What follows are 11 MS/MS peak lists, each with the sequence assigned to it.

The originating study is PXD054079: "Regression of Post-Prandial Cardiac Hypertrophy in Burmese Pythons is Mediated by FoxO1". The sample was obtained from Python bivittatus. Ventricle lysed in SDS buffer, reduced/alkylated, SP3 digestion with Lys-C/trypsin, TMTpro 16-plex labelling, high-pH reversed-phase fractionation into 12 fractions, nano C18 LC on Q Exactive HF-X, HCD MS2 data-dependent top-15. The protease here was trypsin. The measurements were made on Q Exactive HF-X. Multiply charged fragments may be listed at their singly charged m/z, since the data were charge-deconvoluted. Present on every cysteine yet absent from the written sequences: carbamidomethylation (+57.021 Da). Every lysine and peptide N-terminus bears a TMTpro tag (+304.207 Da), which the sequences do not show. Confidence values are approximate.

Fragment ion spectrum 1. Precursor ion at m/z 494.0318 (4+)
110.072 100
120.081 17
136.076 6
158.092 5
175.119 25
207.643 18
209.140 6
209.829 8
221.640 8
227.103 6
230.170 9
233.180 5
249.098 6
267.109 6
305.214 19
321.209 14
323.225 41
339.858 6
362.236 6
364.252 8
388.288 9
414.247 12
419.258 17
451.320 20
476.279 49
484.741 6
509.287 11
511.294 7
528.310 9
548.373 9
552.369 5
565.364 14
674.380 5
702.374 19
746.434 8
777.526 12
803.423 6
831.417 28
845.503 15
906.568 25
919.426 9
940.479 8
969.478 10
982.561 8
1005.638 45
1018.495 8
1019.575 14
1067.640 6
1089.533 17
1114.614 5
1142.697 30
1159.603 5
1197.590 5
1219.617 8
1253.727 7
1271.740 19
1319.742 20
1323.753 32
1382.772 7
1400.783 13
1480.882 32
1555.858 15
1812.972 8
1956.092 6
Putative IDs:
1. NGPEEHVEAVKR | firm
Chemical formula: C73[13C]14H143N21[15N]4O26
Error: -0.3 ppm
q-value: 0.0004
Measured neutral mass: 1972.098 Da
Stretches of unproven order: A9-K11
Fragment ions:
H immonium 110.072
b2 476.279
y6 1005.638
y7 1142.697
b5 831.417
y1 175.119
y5 906.568
tag ion 305.214
b4 702.374
y8 1271.740
b1 419.258
y9 1400.783
y4 777.526
y8-H2O 1253.727
y9-H2O 1382.772
b6^2 484.741
internal EH 267.109
internal PE 227.103
internal EH-H2O 249.098
a5 803.423
a4 674.380
y1-NH3 158.092

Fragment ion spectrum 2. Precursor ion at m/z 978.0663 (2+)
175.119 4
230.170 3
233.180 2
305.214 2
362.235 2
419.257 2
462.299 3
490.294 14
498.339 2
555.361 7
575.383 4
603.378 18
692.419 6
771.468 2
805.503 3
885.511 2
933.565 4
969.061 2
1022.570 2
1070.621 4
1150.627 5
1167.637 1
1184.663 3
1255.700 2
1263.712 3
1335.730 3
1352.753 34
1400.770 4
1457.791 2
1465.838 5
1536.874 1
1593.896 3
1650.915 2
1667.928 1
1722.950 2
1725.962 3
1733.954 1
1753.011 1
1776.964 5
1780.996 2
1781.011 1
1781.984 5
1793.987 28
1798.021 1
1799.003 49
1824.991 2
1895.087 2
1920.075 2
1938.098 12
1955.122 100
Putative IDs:
1. GGALPANHQIHGPLLR | firm
Chemical formula: C81[13C]7H144N26[15N]2O22
Error: -0.3 ppm
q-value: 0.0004
Measured neutral mass: 1954.118 Da
Stretches of unproven order: P13-L14
Fragment ions:
precursor 1955.122
y12 1352.753
b4 603.378
b3 490.294
y5 555.361
y6 692.419
y13 1465.838
b9 1150.627
y9 1070.621
y1 175.119
a4 575.383
b11 1400.770
y8 933.565
y7 805.503
y15 1593.896
y12-NH3 1335.730
a3 462.299
b10 1263.712
y10 1184.663
b1 362.235
y4 498.339
b14-NH3 1650.915
b8 1022.570
b2 419.257
b7 885.511
b12 1457.791
y11 1255.700
precursor-H2O^2 969.061
b6 771.468
tag ion 305.214
y14 1536.874
b14 1667.928
b15 1781.011
a15 1753.011
y10-NH3 1167.637

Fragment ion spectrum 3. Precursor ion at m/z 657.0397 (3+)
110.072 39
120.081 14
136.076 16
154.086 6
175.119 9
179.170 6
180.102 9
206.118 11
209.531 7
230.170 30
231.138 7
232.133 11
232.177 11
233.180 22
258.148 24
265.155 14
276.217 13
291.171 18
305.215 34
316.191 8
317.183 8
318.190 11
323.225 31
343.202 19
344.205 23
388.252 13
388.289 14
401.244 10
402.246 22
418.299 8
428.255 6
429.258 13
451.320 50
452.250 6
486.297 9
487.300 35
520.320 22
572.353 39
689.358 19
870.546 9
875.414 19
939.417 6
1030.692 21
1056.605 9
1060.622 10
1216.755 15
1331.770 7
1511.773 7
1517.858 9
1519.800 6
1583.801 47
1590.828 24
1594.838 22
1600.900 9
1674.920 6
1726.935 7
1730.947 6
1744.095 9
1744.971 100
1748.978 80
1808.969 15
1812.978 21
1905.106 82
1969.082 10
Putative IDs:
1. M(+15.99)WDADFKK | good
Chemical formula: C72[13C]21H144N14[15N]6O23S
Error: +0.6 ppm
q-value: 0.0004
Measured neutral mass: 1968.097 Da
Stretches of unproven order: A4-D5, F6-K7
Fragment ions:
y1 451.320
tag ion 305.215
y3 1030.692
b3-CH4SO 689.358
y5 1216.755
F immonium 120.081
y7 1517.858
y6 1331.770
b5 939.417
b1 452.250

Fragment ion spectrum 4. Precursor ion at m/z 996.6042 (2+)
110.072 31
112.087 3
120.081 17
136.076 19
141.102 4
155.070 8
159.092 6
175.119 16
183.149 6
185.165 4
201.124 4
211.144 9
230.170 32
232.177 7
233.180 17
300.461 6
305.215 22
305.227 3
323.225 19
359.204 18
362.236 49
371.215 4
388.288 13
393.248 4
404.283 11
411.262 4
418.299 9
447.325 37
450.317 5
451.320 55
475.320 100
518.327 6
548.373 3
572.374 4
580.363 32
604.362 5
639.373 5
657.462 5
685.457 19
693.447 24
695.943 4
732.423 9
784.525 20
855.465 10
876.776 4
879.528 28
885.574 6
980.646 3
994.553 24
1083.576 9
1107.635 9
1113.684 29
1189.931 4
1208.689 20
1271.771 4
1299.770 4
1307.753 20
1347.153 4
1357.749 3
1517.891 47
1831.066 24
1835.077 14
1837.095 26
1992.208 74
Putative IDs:
1. GIPIVTLDWLEK | firm
Chemical formula: C82[13C]14H156N16[15N]4O24
Error: -0.7 ppm
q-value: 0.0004
Measured neutral mass: 1991.194 Da
Stretches of unproven order: none
Fragment ions:
b2 475.320
precursor 1992.208
y1 451.320
b1 362.236
y10 1517.891
a2 447.325
y2 580.363
b8 1113.684
y4 879.528
y3 693.447
y5 994.553
tag ion 305.215
y7 1208.689
b5 784.525
y8 1307.753
b4 685.457
y6 1107.635
internal IP 211.144
W immonium 159.092
b6 885.574
internal IP-CO 183.149
internal PIVTLD 639.373
a4 657.462
internal PIVT 411.262
b3 572.374
internal VT 201.124
a9 1271.771
b9 1299.770
b7-H2O 980.646

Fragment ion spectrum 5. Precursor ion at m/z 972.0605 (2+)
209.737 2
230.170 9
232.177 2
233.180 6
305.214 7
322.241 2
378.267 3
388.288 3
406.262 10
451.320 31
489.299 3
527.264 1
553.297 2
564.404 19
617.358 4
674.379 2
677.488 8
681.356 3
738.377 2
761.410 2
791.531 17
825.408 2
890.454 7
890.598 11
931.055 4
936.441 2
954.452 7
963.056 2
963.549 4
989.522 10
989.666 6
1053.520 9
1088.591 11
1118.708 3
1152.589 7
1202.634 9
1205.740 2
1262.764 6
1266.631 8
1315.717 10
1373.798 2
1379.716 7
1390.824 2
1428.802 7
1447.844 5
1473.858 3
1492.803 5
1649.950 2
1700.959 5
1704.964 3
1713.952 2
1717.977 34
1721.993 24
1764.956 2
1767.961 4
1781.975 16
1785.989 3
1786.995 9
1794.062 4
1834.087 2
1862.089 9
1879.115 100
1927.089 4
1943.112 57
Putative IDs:
1. TM(+15.99)QGSEVVNILK | firm
Chemical formula: C72[13C]14H149N17[15N]4O26S
Error: +0.5 ppm
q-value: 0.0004
Measured neutral mass: 1942.106 Da
Stretches of unproven order: none
Fragment ions:
precursor 1943.112
y1 451.320
y2 564.404
y4 791.531
b8-CH4SO 1088.591
y5 890.598
b7-CH4SO 989.522
b1 406.262
b10-CH4SO 1315.717
b9-CH4SO 1202.634
b7 1053.520
b9 1266.631
y3 677.488
b10 1379.716
tag ion 305.214
b8 1152.589
b6-CH4SO 890.454
b6 954.452
b11-CH4SO 1428.802
y9 1262.764
y6 989.666
b11 1492.803
b3-CH4SO 617.358
precursor-NH3^2 963.549
b3 681.356
y11-CH4SO 1473.858
y7 1118.708
a1 378.267
b2-CH4SO 489.299
precursor-H2O^2 963.056
b4-CH4SO 674.379
y8 1205.740
b2 553.297
b5-CH4SO 761.410
b6-H2O 936.441
b4 738.377
b5 825.408
y10-NH3 1373.798
y10 1390.824

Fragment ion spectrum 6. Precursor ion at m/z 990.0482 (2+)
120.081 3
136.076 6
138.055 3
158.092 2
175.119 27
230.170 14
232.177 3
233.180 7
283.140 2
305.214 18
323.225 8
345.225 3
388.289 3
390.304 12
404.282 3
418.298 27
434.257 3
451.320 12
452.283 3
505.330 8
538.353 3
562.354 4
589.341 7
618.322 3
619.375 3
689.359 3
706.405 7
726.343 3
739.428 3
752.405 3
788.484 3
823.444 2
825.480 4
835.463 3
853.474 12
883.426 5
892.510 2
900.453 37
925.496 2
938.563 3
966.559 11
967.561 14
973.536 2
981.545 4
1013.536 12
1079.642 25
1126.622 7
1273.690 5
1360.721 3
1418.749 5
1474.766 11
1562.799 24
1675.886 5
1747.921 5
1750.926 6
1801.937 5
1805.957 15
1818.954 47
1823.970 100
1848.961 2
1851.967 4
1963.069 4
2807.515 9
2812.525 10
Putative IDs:
1. LSGGSFLLPNASLQDR | firm
Chemical formula: C81[13C]7H144N22[15N]2O27
Error: +0.5 ppm
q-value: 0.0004
Measured neutral mass: 1978.082 Da
Stretches of unproven order: P9-N10, S12-D15
Fragment ions:
y8 900.453
y1 175.119
b1 418.298
b8 1079.642
tag ion 305.214
b7 isotope 967.561
a1 390.304
b6 853.474
y9 1013.536
b7 966.559
y14 1474.766
b2 505.330
y10 1126.622
b5 706.405
y8-NH3 883.426
y11 1273.690
a6 825.480
b3 562.354
b4 619.375
y12 1360.721
a7 938.563
F immonium 120.081
b6-H2O 835.463
y6 689.359
y5 618.322
y1-NH3 158.092
internal PNA 283.140

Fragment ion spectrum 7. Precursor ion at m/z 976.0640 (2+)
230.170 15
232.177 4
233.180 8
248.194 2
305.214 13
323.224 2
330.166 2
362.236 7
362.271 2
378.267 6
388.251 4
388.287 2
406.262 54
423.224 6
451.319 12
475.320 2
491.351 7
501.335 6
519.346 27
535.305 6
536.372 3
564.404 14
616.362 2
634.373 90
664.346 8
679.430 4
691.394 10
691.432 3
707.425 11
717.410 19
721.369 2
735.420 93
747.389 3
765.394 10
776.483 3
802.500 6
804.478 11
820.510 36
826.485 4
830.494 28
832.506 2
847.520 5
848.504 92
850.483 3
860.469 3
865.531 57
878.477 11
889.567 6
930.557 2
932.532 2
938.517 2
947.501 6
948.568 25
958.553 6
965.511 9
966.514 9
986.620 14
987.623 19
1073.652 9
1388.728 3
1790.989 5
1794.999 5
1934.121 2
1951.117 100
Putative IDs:
1. TEETLSPPLDIK | firm
Chemical formula: C75[13C]14H149N15[15N]4O28
Error: -1.8 ppm
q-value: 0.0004
Measured neutral mass: 1950.113 Da
Stretches of unproven order: P8-L9
Fragment ions:
precursor 1951.117
b1 406.262
y6 986.620
y2 564.404
tag ion 305.214
y1 451.319
b5 878.477
b4 765.394
b6 isotope 966.514
b6 965.511
y7 1073.652
b3 664.346
b6-H2O 947.501
b2 535.305
y5 889.567
a1 378.267
y3 679.430
a5 850.483
b4-H2O 747.389
b5-H2O 860.469

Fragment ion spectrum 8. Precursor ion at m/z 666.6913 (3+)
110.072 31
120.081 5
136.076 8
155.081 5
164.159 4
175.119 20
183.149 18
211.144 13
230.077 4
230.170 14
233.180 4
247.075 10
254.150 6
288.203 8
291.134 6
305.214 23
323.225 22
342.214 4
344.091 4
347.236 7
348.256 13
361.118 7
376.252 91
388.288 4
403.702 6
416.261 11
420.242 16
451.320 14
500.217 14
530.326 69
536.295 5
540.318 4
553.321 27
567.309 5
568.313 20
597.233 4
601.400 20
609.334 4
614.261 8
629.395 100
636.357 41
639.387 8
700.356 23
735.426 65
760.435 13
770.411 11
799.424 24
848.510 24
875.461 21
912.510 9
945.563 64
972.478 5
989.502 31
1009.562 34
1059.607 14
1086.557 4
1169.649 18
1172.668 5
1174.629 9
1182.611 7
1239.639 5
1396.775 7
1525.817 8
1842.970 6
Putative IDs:
1. APGVMDNPLVM(+15.99)HQLR | firm
Chemical formula: C80[13C]7H145N23[15N]2O24S2
Error: +0.5 ppm
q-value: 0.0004
Measured neutral mass: 1997.052 Da
Stretches of unproven order: P2-G3
Fragment ions:
b4 629.395
b1 376.252
b3 530.326
y6-CH4SO 735.426
y8-CH4SO 945.563
y5-CH4SO 636.357
y8 1009.562
H immonium 110.072
b7 989.502
y4 553.321
y7-CH4SO 848.510
y6 799.424
tag ion 305.214
y5 700.356
b6 875.461
y1 175.119
a4 601.400
internal PL-CO 183.149
y9-CH4SO 1059.607
internal PGVMD 500.217
b5 760.435
internal PL 211.144
a1 348.256
y3 416.261
internal MD 247.075
y10-CH4SO 1174.629
y7 912.510
y2 288.203
internal PGVMDN 614.261
internal MDN 361.118
b9-NH3 1182.611
internal PGV 254.150
b7-NH3 972.478
y4-NH3 536.295
internal PG 155.081
internal DN 230.077
b8 1086.557

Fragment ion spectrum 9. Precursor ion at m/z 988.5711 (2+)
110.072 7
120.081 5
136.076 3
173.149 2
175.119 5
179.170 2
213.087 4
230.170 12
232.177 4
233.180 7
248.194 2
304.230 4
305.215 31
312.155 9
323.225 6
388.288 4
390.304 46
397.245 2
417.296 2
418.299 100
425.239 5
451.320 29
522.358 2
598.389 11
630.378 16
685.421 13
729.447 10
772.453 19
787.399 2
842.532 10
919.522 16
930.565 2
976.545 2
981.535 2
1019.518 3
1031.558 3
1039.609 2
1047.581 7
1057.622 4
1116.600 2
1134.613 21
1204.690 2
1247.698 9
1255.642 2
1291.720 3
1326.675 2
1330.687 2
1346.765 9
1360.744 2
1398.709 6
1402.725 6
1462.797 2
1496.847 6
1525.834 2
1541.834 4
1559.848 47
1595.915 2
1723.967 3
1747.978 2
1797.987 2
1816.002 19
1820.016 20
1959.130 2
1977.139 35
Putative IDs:
1. IPDVISQFSSFK | firm
Chemical formula: C80[13C]14H148N16[15N]4O25
Error: +0.0 ppm
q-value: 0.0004
Measured neutral mass: 1975.128 Da
Stretches of unproven order: P2-D3
Fragment ions:
b1 418.299
a1 390.304
tag ion 305.215
y1 451.320
y7 1134.613
y4 772.453
b3 630.378
y5 919.522
y3 685.421
y2 598.389
b4 729.447
b5 842.532
y8 1247.698
y9 1346.765
internal PDV 312.155
y6 1047.581
F immonium 120.081
internal PDVI 425.239
internal PD 213.087
b7 1057.622
b9 1291.720
b8 1204.690
y7-H2O 1116.600
b10-H2O 1360.744
b11 1525.834
b7-H2O 1039.609

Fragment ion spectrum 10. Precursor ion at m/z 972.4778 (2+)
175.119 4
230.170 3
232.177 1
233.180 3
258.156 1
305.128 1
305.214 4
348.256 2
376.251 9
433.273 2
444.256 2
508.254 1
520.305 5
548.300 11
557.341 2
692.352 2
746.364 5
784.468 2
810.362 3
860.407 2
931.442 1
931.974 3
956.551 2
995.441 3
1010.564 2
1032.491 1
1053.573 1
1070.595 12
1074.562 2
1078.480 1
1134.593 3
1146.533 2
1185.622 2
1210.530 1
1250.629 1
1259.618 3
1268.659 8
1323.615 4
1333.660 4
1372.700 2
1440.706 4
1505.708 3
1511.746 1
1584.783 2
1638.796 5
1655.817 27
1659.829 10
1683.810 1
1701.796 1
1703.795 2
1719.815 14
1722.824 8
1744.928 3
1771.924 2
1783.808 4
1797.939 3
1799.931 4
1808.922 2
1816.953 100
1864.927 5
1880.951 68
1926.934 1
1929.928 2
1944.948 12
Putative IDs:
1. AGDM(+15.99)DNATNILSVM(+15.99)R | good
Chemical formula: C72[13C]7H135N21[15N]2O29S2
Error: -0.1 ppm
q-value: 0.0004
Measured neutral mass: 1942.941 Da
Stretches of unproven order: M4-D5, N6-A7, T8-N9, S12-M14
Fragment ions:
y10-CH4SO 1070.595
b3 548.300
b1 376.251
b5-CH4SO 746.364
a3 520.305
y1 175.119
b10 1323.615
tag ion 305.214
b10-CH4SO 1259.618
y10 1134.593
b5 810.362
b12-H2O 1505.708
b7 995.441
a1 348.256
y11-CH4SO 1185.622
y4-CH4SO 444.256
b9-CH4SO 1146.533
y7-CH4SO 784.468
b11-CH4SO 1372.700
b2 433.273
y5-CH4SO 557.341
y9-CH4SO 956.551
b6-CH4SO 860.407
b7-CH4SO 931.442
b9 1210.530
y2-NH3 305.128
y4 508.254
y2-CH4SO 258.156
b8-H2O 1078.480
b8-CH4SO 1032.491

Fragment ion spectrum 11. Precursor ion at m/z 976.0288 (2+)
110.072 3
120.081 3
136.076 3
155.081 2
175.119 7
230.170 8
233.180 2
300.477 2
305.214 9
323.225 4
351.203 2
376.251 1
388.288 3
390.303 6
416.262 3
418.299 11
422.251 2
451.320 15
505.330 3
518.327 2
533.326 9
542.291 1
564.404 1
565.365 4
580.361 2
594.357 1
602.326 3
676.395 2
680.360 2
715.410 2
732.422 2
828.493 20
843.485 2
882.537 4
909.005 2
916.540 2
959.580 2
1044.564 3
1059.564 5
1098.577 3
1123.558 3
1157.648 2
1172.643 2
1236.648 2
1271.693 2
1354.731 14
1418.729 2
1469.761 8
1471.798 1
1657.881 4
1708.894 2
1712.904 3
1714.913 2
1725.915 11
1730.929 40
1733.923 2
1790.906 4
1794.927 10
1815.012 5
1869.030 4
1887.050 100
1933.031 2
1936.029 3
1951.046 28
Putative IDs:
1. IDM(+15.99)NLTDLLGELQR | firm
Chemical formula: C77[13C]7H144N20[15N]2O28S
Error: +0.7 ppm
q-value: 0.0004
Measured neutral mass: 1950.043 Da
Stretches of unproven order: T6-D7, G10-E11, L12-Q13
Fragment ions:
precursor 1951.046
y7 828.493
y12-CH4SO 1354.731
b1 418.299
b2 533.326
tag ion 305.214
y13-CH4SO 1469.761
y1 175.119
a1 390.303
b7-CH4SO 1059.564
y3 416.262
a2 505.330
y5 602.326
y9 1044.564
b7 1123.558
y10 1157.648
y11 1271.693
y12 1418.729
b8-CH4SO 1172.643
b5-CH4SO 843.485
b8 1236.648
b3 680.360
y6 715.410
b11-CH4SO 1471.798